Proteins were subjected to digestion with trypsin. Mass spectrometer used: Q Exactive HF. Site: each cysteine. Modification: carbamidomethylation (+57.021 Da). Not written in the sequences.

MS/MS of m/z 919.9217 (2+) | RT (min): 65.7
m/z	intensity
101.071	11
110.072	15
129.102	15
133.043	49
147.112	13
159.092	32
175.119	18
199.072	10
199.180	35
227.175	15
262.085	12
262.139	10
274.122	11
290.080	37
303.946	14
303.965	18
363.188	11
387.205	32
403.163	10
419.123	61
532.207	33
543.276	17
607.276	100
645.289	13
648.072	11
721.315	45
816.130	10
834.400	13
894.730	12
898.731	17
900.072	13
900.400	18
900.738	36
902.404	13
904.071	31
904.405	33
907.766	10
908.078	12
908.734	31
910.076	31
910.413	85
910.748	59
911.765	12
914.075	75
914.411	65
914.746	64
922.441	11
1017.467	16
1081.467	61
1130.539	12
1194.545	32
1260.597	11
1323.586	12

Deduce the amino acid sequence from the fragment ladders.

The 2+ precursor at m/z 919.9217 corresponds to a neutral mass of 1837.829 Da.

Stepping through the y ions from the C-terminus, beginning from water plus a proton (19.018):
y1 147.112: +128.094 = K
y2 262.139: +115.027 = D
y3 363.188: +101.049 = T
y5 607.276: +244.088 = a gap, perhaps D + E, or M(+15.99) + P
y6 721.315: +114.039 = N
y7 834.400: +113.085 = L/I
y9 1081.467: +247.067 = a gap, perhaps C(+57.02) + S
y10 1194.545: +113.078 = L/I
y11 1323.586: +129.041 = E
Remaining mass between the last y ion and MH+: 515.25 = a gap (residues unknown)

In the b series, reading runs from the N-terminus and begins at a proton (1.007):
b2 227.175: +226.168 = maybe L/I + L/I
b3 387.205: +160.030 = C(+57.02)
b5 645.289: +258.084 = maybe E + E

Joining the ladders at b 387.205 and y 1323.586: 129.05 = E

Partial sequence: [gap 226.168]CEEL[gap 247.067]LN[gap 244.088]TDK. Each L may be isoleucine.

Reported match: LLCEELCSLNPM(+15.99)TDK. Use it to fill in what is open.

LL accounts for the 226.168 gap (calc. 226.168).
C(+57.02)S accounts for the 247.067 gap (calc. 247.063).
PM(+15.99) accounts for the 244.088 gap (calc. 244.088).
Peptide mass: 1837.826 Da (calculated).

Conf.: near certain
What each peak is: 147.112 y1 +K, 262.139 y2 +D, 363.188 y3 +T, 607.276 y5 +PM(+15.99), 721.315 y6 +N, 834.400 y7 +L, 1081.467 y9 +CS, 1194.545 y10 +L, 1323.586 y11 +E, 227.175 b2 +LL, 387.205 b3 +C, 645.289 b5 +EE, 129.102 y1-H2O, 543.276 y5-CH4SO, 904.405 y8-NH3, 1017.467 y9-CH4SO, 900.400 b7-H2O, 199.180 a2, 403.163 LCE internal, 419.123 CEE internal, 532.207 LCEE internal, 133.043 immonium C(cam)